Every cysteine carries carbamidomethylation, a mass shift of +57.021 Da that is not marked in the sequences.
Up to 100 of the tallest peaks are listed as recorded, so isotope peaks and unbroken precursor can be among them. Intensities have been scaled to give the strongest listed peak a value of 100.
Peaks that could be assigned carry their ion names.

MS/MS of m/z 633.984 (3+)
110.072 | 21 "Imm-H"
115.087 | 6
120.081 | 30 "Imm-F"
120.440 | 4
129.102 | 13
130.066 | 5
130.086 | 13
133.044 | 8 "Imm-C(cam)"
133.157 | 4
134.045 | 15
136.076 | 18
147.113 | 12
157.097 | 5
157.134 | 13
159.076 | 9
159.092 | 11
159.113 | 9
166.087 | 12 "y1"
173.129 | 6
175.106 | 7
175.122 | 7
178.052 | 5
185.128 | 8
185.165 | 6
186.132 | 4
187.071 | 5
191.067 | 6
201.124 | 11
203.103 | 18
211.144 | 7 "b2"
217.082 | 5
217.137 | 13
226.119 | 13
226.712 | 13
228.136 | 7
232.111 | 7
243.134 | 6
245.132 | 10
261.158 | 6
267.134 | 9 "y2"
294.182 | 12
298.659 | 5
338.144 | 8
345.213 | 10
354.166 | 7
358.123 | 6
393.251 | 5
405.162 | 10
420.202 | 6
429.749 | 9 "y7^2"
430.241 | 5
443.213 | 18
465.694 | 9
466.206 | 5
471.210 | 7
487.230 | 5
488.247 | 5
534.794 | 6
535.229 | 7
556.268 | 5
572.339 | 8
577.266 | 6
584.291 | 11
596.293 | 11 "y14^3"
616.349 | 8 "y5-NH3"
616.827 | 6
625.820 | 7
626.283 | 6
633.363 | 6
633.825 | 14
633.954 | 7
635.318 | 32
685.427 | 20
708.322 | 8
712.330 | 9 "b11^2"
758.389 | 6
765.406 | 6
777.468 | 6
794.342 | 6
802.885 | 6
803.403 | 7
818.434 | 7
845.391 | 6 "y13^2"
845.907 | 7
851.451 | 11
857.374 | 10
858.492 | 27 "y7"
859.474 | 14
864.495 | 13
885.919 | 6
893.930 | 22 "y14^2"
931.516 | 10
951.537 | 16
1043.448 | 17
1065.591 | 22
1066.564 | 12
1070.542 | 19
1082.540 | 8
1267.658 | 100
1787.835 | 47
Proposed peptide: LPCVHFCQPQRPITF
Estimated probability: 65%
Could also be: -
Neutral mass: 1898.930 Da

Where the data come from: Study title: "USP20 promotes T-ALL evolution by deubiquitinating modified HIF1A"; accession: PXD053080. This one is from Homo sapiens. Experimental condition: material: cell lysate immunoprecipitate; genotype: USP20-Flag overexpression; treatment: anti-Flag (USP20-Flag) pull-down. Proteins were subjected to digestion with trypsin. The data come from Orbitrap Exploris 480. Fragments with a clear isotope pattern were recalculated as singly charged ions.